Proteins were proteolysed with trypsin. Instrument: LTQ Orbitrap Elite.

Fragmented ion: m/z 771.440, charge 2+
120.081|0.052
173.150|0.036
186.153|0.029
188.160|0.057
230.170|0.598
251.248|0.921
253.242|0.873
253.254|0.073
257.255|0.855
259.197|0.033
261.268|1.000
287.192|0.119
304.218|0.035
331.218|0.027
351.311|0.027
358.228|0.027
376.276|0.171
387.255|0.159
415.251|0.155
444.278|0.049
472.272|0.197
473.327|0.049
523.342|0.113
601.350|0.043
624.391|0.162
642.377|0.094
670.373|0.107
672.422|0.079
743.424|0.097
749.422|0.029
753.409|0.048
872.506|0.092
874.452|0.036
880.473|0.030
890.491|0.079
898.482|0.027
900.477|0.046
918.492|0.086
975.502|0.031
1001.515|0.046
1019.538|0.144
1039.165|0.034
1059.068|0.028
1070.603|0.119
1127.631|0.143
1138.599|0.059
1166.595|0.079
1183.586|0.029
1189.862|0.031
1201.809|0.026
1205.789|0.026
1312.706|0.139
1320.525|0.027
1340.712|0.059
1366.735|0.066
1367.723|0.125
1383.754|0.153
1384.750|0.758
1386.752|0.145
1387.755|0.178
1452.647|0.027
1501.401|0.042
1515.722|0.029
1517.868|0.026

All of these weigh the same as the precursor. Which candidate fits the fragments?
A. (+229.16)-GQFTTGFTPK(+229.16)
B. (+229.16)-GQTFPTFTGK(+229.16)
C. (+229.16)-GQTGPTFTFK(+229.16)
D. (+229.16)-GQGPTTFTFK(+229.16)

Answer: D
b and y ions with a match: 6 for A, 5 for B, 11 for C and 13 for D.

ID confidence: very strong, 99%
Assigned peaks: {"intact tag": 230.170, "b3": 472.272, "y1": 376.276, "y3": 624.391, "a2": 387.255, "b2": 415.251, "b8": 1019.538, "y8": 1127.631, "y7": 1070.603, "b1": 287.192, "y2": 523.342, "b5": 670.373, "a5": 642.377, "y5": 872.506, "b7": 918.492, "a7": 890.491, "b9": 1166.595, "F immonium": 120.081, "a3": 444.278, "b6-H2O": 753.409, "b7-H2O": 900.477, "b8-H2O": 1001.515, "a1": 259.197}